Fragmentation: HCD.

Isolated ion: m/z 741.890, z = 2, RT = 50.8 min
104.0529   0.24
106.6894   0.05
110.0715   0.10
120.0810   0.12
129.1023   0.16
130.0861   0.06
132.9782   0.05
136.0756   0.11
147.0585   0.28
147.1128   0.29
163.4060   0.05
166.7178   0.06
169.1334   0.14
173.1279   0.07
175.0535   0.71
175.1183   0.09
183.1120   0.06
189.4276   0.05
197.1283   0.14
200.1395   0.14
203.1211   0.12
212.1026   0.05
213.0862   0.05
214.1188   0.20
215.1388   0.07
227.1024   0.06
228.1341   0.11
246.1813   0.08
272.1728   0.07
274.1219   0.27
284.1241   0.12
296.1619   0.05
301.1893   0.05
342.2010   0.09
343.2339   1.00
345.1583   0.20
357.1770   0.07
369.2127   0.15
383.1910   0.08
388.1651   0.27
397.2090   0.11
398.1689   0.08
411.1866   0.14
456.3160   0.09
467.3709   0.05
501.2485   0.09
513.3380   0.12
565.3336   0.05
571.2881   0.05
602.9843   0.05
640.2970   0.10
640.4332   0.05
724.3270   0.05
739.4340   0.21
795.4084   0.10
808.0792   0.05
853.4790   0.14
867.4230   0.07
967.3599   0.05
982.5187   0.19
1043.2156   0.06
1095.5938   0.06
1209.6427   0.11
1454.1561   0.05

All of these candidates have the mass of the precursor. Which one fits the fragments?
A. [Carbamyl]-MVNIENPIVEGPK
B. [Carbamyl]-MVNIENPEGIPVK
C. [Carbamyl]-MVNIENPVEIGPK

Option B. Matches (b and y ions) = 11 for A, 14 for B and 11 for C.

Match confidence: 99%
What each peak is: 147.1128 is y1, 246.1813 is y2, 343.2339 is y3, 456.3160 is y4, 513.3380 is y5, 739.4340 is y7, 853.4790 is y8, 982.5187 is y9, 1095.5938 is y10, 1209.6427 is y11, 175.0535 is b1, 274.1219 is b2, 388.1651 is b3, 501.2485 is b4, 129.1023 is y1-H2O, 130.0861 is y1-NH3, 147.0585 is a1, 169.1334 is internal-PV-CO, 197.1283 is internal-PV, 200.1395 is internal-NI-CO, 212.1026 is internal-NP, 214.1188 is internal-VN, 227.1024 is internal-PE, 228.1341 is internal-NI, 284.1241 is internal-PEG, 357.1770 is internal-NIE, 397.2090 is internal-PEGI, 398.1689 is internal-NPEG, 104.0529 is imm. M